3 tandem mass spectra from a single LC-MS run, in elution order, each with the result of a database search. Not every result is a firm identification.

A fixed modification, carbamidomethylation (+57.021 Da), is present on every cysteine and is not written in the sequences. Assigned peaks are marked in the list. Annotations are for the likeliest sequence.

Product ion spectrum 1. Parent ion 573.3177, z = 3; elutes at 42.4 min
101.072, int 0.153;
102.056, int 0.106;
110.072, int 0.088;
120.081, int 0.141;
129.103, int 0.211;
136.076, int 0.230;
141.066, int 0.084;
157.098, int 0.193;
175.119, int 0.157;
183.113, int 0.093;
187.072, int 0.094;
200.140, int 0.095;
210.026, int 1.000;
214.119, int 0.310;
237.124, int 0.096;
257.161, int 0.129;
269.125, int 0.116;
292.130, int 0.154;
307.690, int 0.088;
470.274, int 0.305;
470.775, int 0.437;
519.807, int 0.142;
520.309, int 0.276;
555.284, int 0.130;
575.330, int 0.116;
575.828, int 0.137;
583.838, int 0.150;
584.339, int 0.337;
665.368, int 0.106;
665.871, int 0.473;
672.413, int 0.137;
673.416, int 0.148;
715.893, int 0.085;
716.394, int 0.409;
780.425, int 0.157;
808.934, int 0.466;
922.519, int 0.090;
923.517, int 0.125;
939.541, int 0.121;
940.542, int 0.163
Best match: no reliable match
Neutral mass: 1716.931 Da

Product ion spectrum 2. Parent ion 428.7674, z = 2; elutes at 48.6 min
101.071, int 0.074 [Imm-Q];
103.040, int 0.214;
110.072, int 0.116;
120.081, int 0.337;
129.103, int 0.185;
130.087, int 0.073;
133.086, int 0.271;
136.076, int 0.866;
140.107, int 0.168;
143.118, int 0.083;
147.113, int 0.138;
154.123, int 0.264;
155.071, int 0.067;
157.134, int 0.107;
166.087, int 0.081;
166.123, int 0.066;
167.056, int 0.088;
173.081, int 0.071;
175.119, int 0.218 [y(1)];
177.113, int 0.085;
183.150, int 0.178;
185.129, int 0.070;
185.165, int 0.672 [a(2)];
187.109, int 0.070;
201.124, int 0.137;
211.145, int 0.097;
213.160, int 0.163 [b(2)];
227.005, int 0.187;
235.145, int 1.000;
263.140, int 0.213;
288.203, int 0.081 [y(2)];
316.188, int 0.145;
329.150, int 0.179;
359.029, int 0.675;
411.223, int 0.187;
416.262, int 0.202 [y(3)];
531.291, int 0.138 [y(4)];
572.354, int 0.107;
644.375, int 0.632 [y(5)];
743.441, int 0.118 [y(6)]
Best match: LVLDQLR - firm, 98%
Modified residues: none; Chemical formula: C38H69N11O11; Neutral mass: 855.520 Da; Order taken from the database: none

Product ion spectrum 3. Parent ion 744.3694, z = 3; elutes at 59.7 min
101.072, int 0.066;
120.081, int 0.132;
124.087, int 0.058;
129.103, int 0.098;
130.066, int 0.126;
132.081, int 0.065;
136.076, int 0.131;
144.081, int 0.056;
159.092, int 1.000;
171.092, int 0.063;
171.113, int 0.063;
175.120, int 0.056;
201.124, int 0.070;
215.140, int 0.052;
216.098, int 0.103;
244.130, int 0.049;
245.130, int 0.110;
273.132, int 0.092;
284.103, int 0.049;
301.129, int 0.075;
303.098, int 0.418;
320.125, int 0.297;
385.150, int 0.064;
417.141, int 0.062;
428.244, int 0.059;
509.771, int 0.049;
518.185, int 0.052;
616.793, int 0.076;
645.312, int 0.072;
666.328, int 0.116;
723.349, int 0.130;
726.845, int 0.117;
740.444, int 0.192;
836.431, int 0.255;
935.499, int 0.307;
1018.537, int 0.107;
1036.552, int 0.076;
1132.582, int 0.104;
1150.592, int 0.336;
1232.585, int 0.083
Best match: no confident match
Neutral mass: 2230.086 Da

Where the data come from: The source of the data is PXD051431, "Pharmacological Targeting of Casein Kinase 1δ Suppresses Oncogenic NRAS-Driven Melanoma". In terms of species, the sample is from Homo sapiens. Recorded for this sample: strain: SK-MEL-103; material: cells; treatment: bait: empty vector (FLAG-S); extract: tandem affinity purification (anti-FLAG then S-protein). The digesting enzyme was trypsin. Spectra were acquired by HCD fragmentation; the instrument was Q Exactive.